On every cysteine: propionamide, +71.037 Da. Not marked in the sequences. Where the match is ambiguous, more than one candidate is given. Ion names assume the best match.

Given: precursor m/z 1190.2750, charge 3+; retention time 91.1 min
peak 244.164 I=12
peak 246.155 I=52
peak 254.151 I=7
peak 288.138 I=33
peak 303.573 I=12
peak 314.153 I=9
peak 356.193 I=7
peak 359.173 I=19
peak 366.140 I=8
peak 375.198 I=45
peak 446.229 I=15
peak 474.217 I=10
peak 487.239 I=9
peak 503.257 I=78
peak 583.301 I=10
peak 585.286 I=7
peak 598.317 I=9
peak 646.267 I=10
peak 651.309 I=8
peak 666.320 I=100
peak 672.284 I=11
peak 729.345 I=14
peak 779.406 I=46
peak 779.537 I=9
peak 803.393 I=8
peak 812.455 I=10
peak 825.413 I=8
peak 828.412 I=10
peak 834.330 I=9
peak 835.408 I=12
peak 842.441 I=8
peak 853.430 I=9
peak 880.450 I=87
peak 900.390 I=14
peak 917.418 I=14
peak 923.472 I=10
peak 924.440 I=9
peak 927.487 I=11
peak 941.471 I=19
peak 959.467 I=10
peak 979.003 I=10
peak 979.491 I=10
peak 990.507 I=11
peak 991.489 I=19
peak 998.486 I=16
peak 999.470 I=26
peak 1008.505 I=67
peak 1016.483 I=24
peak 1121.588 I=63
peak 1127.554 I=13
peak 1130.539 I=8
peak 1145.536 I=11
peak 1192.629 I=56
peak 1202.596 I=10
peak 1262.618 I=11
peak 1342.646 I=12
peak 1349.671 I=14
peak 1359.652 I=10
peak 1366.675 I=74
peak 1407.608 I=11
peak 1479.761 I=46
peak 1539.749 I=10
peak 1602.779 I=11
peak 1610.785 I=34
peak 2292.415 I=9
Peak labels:
- 246.155: y2
- 375.198: y3
- 446.229: y4
- 503.257: y5
- 666.320: y6
- 779.406: y7
- 880.450: y8
- 1008.505: y9
- 1121.588: y10
- 1192.629: y11
- 1366.675: y12
- 1479.761: y13
- 1610.785: y14
- 288.138: b3
- 474.217: b4
- 917.418: b8
- 1016.483: b9
- 1145.536: b10
- 1359.652: b12
- 990.507: y9-H2O
- 991.489: y9-NH3
- 853.430: y15-H2O++
- 672.284: b6-NH3
- 900.390: b8-NH3
- 999.470: b9-NH3
- 1342.646: b12-NH3
- 356.193: int(LQN)
- 359.173: int(NLM)
Matches:
1) GMVWNTDLVETLELQNLMLCALQTIYGAEAR as its M+2 isotope, 0.80
2) GMVWNTDLVETLELQN(deam)LMLCALQTIYGAEAR as its M+1 isotope, 0.05
Source protein: Succinate dehydrogenase [ubiquinone] flavoprotein subunit, mitochondrial (SDHA, P31039); Measured neutral mass: 3567.803 Da (M+2 peak)

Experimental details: Sampled organism(s): Bos taurus. The protein sample was treated with trypsin for digestion. MS/MS acquired on Q Exactive HF.